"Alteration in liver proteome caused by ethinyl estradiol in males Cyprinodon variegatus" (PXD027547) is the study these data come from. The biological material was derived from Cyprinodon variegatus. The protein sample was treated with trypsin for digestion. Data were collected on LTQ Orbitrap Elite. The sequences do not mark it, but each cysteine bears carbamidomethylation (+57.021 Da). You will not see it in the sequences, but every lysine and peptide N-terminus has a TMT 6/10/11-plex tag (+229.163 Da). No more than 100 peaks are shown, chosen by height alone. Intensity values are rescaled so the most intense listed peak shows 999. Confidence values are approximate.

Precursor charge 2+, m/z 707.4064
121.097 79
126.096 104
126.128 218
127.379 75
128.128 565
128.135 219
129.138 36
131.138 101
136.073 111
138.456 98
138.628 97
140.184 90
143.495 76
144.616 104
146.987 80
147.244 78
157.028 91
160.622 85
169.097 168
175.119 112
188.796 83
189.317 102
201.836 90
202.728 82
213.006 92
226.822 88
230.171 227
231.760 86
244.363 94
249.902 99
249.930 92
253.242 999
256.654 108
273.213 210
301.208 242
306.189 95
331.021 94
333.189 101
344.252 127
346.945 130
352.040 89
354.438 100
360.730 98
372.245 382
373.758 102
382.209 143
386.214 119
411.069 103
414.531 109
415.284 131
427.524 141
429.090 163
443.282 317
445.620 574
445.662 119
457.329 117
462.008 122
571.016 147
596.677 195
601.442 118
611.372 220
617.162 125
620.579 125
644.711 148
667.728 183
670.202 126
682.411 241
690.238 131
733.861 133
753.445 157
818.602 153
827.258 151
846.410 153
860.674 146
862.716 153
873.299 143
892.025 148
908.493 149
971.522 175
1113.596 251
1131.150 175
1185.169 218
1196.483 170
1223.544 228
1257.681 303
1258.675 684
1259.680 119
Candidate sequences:
1) AAAPAAAASVATGR, 99%
Elemental formula: C57[13C]4H105N18[15N]O19 | Mass error: +3.1 ppm | Source protein: ATP synthase subunit beta (A0A3Q2CPA7) | Organism: Cyprinodon variegatus | Precursor neutral mass: 1412.798 Da | Cleavage: one end was not made by the enzyme
Annotated peaks:
175.119  y1
333.189  y3
971.522  y11
1113.596  y13
301.208  b1
372.245  b2
443.282  b3
611.372  b5
682.411  b6
753.445  b7
386.214  y4-18
273.213  a1
344.252  a2
415.284  a3
382.209  PAAAA internal
230.171  intact tag
126.128  reporter ion
128.128  reporter ion
128.135  reporter ion
129.138  reporter ion
131.138  reporter ion